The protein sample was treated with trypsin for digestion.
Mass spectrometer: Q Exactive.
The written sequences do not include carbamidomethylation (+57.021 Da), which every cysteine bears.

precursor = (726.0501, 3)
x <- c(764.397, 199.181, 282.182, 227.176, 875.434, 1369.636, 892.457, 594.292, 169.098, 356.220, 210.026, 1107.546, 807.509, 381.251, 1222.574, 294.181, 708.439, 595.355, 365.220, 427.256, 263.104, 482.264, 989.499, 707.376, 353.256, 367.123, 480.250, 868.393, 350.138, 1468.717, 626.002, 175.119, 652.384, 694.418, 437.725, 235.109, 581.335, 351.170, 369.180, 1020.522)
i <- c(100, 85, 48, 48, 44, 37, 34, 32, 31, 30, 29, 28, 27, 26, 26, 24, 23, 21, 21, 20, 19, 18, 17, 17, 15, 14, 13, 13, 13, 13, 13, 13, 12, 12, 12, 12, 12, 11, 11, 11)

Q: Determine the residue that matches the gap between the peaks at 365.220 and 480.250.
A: Observed difference: 115.030. Matching residue: aspartate (D). Residue mass: 115.027.

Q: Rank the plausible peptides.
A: IIEAPALVFDSQQGLNDAFK, 99%

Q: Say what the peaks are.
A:
764.397  y7
199.181  a2
282.182  PAL internal
227.176  b2
875.434  y16^2+
1369.636  y12
892.457  y8
594.292  y5
169.098  AP internal
356.220  b3
1107.546  y10
807.509  b8
381.251  PALV internal
1222.574  y11
294.181  y2
708.439  b7
595.355  b6
365.220  y3
427.256  b4
263.104  FD internal
707.376  y6
480.250  y4
350.138  FDS internal
1468.717  y13
437.725  y8-H2O^2+
235.109  FD-CO internal
369.180  EAPA internal
1020.522  y9

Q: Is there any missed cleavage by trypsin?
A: Zero.